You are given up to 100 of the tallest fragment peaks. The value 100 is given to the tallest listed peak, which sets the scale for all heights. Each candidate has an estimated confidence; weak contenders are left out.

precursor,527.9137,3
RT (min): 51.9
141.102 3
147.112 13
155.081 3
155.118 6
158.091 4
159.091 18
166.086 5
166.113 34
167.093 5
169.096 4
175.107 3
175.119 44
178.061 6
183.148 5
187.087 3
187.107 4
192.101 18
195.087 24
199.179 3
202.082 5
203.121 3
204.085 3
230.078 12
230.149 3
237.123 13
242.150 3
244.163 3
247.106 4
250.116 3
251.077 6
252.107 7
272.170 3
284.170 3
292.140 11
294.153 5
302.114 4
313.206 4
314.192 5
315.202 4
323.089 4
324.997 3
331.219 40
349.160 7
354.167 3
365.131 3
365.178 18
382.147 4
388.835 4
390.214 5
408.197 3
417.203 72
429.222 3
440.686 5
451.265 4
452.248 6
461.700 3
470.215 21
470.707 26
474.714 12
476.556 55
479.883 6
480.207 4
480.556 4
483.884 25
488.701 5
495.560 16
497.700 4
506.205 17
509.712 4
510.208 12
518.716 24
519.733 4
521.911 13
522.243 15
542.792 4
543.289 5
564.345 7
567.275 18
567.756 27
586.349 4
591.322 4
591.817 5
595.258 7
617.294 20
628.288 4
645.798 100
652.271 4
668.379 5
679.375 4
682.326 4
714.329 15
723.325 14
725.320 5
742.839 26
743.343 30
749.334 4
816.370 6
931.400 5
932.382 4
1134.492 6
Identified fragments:
* 175.119 = y1
* 331.219 = y2
* 166.113 = y2 2+
* 417.203 = y6 2+
* 474.714 = y7 2+
* 567.756 = y8 2+
* 617.294 = y9 2+
* 645.798 = y10 2+
* 714.329 = y11 2+
* 476.556 = y11 3+
* 742.839 = y12 2+
* 495.560 = y12 3+
* 155.081 = b2
* 292.140 = b3
* 349.160 = b4
* 749.334 = b7
* 158.091 = y1-NH3
* 313.206 = y2-H2O
* 314.192 = y2-NH3
* 429.222 = y3-NH3
* 365.178 = y5-NH3 2+
* 816.370 = y6-NH3
* 408.197 = y6-H2O 2+
* 931.400 = y7-NH3
* 521.911 = precursor-H2O 3+
* 522.243 = precursor-NH3 3+
* 167.093 = int. GH-CO
* 195.087 = int. GH
* 202.082 = int. SN
* 252.107 = int. GHG
* 294.153 = int. HGV
* 302.114 = int. WD
* 159.091 = immonium W
* 743.343 = y12 2+ isotope
ID: PGHGVWDSNWDRR - 99%
Error: -2.5 ppm; Share of listed intensity explained: 60%; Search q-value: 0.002; Source protein: Serine/threonine-protein phosphatase PGAM5, mitochondrial (Pgam5, Q562B5); Protein's organism: Rattus norvegicus; Precursor neutral mass: 1580.719 Da

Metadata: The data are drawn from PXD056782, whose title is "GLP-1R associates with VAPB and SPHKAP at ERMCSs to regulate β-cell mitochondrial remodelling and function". Species sampled: Rattus norvegicus. Recorded for this sample: material: beta cell line (insulinoma cells); extract: anti-FLAG co-immunoprecipitate, on-bead tryptic digest. Protease for the digest: trypsin. Instrument and fragmentation method: Q Exactive, HCD.